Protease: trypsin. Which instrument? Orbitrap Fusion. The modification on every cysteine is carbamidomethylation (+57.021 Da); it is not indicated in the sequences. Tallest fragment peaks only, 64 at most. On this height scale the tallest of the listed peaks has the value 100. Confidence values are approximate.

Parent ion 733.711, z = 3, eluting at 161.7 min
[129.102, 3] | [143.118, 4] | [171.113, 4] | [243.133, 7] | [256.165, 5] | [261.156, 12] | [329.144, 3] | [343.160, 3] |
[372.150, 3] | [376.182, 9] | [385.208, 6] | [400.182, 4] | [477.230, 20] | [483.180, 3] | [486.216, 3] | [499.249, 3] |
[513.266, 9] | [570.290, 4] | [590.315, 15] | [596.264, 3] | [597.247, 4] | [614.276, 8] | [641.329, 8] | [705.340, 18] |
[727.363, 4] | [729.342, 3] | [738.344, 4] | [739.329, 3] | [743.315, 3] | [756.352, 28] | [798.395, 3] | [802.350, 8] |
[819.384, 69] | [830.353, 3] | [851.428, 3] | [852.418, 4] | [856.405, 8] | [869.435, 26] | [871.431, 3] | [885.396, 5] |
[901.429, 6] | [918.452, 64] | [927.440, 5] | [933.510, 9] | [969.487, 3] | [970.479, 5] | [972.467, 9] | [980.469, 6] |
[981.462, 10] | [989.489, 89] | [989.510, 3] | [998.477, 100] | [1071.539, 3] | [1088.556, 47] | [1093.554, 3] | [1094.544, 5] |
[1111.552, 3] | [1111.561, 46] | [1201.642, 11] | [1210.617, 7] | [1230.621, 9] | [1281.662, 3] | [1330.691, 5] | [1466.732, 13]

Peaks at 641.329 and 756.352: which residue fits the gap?
Peak-to-peak difference 115.023; matches aspartate (D), residue mass 115.027.

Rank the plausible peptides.
AALEQGADIEIVAVNDLTDNK (confident, 99%)

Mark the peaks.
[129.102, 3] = y1-H2O | [143.118, 4] = int. VA-CO | [171.113, 4] = int. VA | [243.133, 7] = int. LE | [256.165, 5] = b3 | [261.156, 12] = y2 | [329.144, 3] = int. VND | [343.160, 3] = int. NDL |
[372.150, 3] = int. QGAD | [376.182, 9] = y3 | [385.208, 6] = b4 | [400.182, 4] = int. AVND | [477.230, 20] = y4 | [483.180, 3] = unassigned | [486.216, 3] = unassigned | [499.249, 3] = unassigned |
[513.266, 9] = b5 | [570.290, 4] = b6 | [590.315, 15] = y5 | [596.264, 3] = unassigned | [597.247, 4] = unassigned | [614.276, 8] = unassigned | [641.329, 8] = b7 | [705.340, 18] = y6 |
[727.363, 4] = unassigned | [729.342, 3] = unassigned | [738.344, 4] = b8-H2O | [739.329, 3] = b8-NH3 | [743.315, 3] = unassigned | [756.352, 28] = b8 | [798.395, 3] = unassigned | [802.350, 8] = y7-NH3 |
[819.384, 69] = y7 | [830.353, 3] = unassigned | [851.428, 3] = b9-H2O | [852.418, 4] = unassigned | [856.405, 8] = unassigned | [869.435, 26] = b9 | [871.431, 3] = unassigned | [885.396, 5] = unassigned |
[901.429, 6] = y8-NH3 | [918.452, 64] = y8 | [927.440, 5] = unassigned | [933.510, 9] = unassigned | [969.487, 3] = unassigned | [970.479, 5] = a10 | [972.467, 9] = unassigned | [980.469, 6] = b10-H2O |
[981.462, 10] = unassigned | [989.489, 89] = y9 | [989.510, 3] = unassigned | [998.477, 100] = b10 | [1071.539, 3] = y10-NH3 | [1088.556, 47] = y10 | [1093.554, 3] = b11-H2O | [1094.544, 5] = b11-NH3 |
[1111.552, 3] = unassigned | [1111.561, 46] = b11 | [1201.642, 11] = y11 | [1210.617, 7] = unassigned | [1230.621, 9] = unassigned | [1281.662, 3] = b13 | [1330.691, 5] = y12 | [1466.732, 13] = unassigned

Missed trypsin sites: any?
Count: 0.